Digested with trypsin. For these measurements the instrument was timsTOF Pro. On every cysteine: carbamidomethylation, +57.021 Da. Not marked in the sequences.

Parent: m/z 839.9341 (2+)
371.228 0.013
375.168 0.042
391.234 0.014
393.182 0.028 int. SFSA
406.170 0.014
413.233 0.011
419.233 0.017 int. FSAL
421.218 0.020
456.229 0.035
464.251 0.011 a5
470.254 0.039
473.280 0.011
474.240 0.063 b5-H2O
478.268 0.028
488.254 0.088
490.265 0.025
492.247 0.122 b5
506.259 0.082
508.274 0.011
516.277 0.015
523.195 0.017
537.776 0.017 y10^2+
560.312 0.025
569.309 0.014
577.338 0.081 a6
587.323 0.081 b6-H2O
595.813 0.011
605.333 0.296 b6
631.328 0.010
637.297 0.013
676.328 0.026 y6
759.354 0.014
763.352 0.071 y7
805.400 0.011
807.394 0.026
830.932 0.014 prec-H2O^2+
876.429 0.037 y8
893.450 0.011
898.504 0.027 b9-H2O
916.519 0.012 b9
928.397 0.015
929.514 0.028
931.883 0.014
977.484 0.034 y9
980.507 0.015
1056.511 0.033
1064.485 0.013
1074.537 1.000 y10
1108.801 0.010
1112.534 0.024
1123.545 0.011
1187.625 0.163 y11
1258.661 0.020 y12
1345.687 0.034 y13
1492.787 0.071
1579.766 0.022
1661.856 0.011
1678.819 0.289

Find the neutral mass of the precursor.
Taking the proton mass 1.00728 off the m/z and then multiplying by 2 gives 1677.854 Da.

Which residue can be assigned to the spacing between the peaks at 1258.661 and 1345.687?
Observed 87.026, residue mass 87.032, matched to serine (S).

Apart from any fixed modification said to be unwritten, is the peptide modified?
No modifications to list.

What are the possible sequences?
VSFSALPTLSADDVEK [firm, 99%]